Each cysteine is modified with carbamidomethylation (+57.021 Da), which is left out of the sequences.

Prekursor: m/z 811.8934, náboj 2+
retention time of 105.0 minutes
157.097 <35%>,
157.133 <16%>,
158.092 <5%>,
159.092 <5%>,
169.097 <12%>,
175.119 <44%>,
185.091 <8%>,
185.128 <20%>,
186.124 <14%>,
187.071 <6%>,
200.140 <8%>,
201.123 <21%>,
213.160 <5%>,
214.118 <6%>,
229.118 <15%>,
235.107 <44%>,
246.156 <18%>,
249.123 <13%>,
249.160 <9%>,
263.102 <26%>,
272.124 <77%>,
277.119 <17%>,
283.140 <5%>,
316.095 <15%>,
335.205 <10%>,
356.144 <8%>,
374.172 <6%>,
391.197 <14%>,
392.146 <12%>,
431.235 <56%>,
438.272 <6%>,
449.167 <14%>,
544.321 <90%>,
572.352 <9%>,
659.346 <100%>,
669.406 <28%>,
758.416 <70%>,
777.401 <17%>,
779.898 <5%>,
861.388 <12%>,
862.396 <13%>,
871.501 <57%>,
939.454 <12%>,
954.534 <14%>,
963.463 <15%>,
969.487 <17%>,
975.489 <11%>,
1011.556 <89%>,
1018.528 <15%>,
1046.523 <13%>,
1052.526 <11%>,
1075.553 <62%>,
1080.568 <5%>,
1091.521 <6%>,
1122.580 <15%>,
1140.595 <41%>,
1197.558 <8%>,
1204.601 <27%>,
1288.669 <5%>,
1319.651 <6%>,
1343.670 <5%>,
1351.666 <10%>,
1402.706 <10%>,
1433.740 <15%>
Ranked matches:
1) GVDFEGM(ox)LVDLGQAR - 99%
Elemental formula: C69H111N19O24S
Monoisotopic mass: 1621.7770 Da
Matched intensity: 71%
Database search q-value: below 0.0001
Source protein: Aromatic amino acid aminotransferase (tyrB, Q5LM44)
Organism: Ruegeria pomeroyi
Observed mass: 1621.772 Da
Residues whose order the peaks leave open: G1-V2, G12-Q13
Assignments: {"157.10": "b2", "158.09": "y1-NH3", "175.12": "y1", "187.07": "internal EG", "201.12": "internal DL-CO", "213.16": "internal LV", "229.12": "internal DL", "235.11": "internal DF-CO", "246.16": "y2", "249.12": "internal FE-CO", "263.10": "internal DF", "272.12": "b3", "277.12": "internal FE", "392.15": "internal DFE", "431.24": "y4", "449.17": "internal DFEG", "544.32": "y5", "659.35": "y6", "758.42": "y7", "779.90": "precursor-CH4SO++", "871.50": "y8", "954.53": "y9-CH4SO", "1011.56": "y10-CH4SO", "1018.53": "y9", "1075.55": "y10", "1140.60": "y11-CH4SO", "1204.60": "y11", "1351.67": "y12"}

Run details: Species listed for the study: Alteromonas macleodii and Ruegeria pomeroyi DSS-3. Experimental condition: strain: DSS-3; material: cells; medium: acetate. Proteolytic enzyme: trypsin. Measured on Orbitrap Fusion.